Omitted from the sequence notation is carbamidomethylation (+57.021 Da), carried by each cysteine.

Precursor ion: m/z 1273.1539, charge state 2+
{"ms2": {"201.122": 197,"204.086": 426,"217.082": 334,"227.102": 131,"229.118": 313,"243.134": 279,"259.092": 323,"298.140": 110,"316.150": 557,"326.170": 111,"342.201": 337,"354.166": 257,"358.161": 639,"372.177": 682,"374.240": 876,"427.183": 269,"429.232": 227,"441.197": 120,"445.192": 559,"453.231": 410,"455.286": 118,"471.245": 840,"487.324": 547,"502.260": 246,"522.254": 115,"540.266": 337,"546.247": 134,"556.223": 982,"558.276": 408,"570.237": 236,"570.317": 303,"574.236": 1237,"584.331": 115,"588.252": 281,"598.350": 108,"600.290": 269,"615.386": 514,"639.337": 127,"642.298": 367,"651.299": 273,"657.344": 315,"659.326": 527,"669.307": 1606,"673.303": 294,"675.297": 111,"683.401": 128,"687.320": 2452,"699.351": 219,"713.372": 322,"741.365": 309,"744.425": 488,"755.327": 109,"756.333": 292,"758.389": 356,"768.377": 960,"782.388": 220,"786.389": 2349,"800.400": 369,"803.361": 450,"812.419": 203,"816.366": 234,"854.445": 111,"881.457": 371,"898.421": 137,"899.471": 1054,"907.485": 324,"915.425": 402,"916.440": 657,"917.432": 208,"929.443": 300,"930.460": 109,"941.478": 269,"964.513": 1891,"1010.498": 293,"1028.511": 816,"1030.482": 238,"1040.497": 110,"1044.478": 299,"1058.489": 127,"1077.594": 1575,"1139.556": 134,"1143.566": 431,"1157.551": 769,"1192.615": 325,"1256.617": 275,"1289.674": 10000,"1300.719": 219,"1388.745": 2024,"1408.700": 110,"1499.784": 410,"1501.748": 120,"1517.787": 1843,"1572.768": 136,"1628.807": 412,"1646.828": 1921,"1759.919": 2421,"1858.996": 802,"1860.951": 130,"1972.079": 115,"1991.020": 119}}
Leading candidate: SEVEELVLEEVPDIGYEQIGGLK (99%)
Modifications: none
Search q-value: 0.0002
From protein: Proteasome-associated ATPase (arc, Q0RLU1)
Protein positions: 229-251
Order not fixed by the main ion series: S1-E2, G20-K23
Fragment matches:
ion	m/z
int. EV-CO	201.122
b2	217.082
int. EV	229.118
int. EL	243.134
int. EE	259.092
b3-H2O	298.140
b3	316.150
int. EVP	326.170
int. ELV	342.201
int. EEL-H2O	354.166
int. EVE	358.161
int. EEL	372.177
y4	374.240
b4-H2O	427.183
int. EVPD	441.197
b4	445.192
int. ELVL	455.286
int. VEEL	471.245
y5	487.324
b5-H2O	556.223
b5	574.236
y6-NH3	598.350
y6	615.386
a6	659.326
b6-H2O	669.307
int. PDIGYE	675.297
b6	687.320
y7	744.425
a7	758.389
b7-H2O	768.377
b7	786.389
b8-H2O	881.457
b8	899.471
y8	907.485
y9	964.513
b9-H2O	1010.498
b9	1028.511
y10	1077.594
b10-H2O	1139.556
b10	1157.551
y11	1192.615
b11	1256.617
y12	1289.674
y13	1388.745
y14-H2O	1499.784
y14	1517.787
y15-H2O	1628.807
y15	1646.828
y16	1759.919
y17	1858.996
y18	1972.079

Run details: The sample derives from Frankia alni. The sample: strain: ACN14a. Cleavage enzyme: trypsin. MS instrument: Q Exactive HF.